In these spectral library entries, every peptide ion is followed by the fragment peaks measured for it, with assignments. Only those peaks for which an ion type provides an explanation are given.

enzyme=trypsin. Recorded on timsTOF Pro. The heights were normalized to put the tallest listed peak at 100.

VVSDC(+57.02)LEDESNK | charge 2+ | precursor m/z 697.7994
<pre>
1196.462 = 100 y10
721.294 = 53 y6
834.370 = 28 y7
1110.432 = 25 y9 M+1
1109.419 = 23 y9
994.411 = 22 y8
348.181 = 20 y3
688.801 = 19 parent-H2O²⁺
1178.444 = 17 y10-H2O
592.247 = 15 y5
561.222 = 13 b5
476.173 = 12 internal-SDC(+57.02)L
1295.521 = 10 y11
639.260 = 10 y11-H2O²⁺
286.170 = 9 b3
462.158 = 9 internal-VSDC(+57.02)
331.157 = 8 y3-NH3
1231.477 = 7 b11-NH3
555.221 = 7 y9²⁺
</pre>
Assignment confidence: 0.99

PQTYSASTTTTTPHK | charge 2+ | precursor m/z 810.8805
<pre>
684.355 = 100 y6
490.223 = 100 b4
802.392 = 77 parent-NH3²⁺
577.254 = 67 b5
462.230 = 59 a4
801.881 = 49 parent-H2O²⁺
648.299 = 49 b6
735.322 = 45 b7
1131.562 = 43 y11
973.473 = 41 y9
753.860 = 33 y14-NH3²⁺
327.171 = 30 b3
1044.518 = 29 y10
381.218 = 27 y3
717.314 = 26 b7-H2O
762.364 = 25 y14²⁺
226.113 = 22 b2
620.294 = 21 a6
689.336 = 20 y13-H2O²⁺
785.412 = 19 y7
919.394 = 19 b9-H2O
1294.611 = 19 y12
886.466 = 17 y8
</pre>
Assignment confidence: 0.90

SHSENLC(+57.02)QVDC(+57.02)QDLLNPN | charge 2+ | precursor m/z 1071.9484
<pre>
1063.441 = 100 parent-NH3²⁺
230.111 = 90 y2
344.154 = 78 y3
957.392 = 73 b16²⁺
956.374 = 33 b8
828.323 = 29 b7
570.321 = 24 y5
844.341 = 21 b14²⁺ M+1
1062.949 = 21 parent-H2O²⁺
973.432 = 19 y8
843.834 = 16 b14²⁺
668.282 = 14 b6
1005.925 = 14 b17²⁺
1037.440 = 12 b9-H2O
</pre>
Assignment confidence: 0.99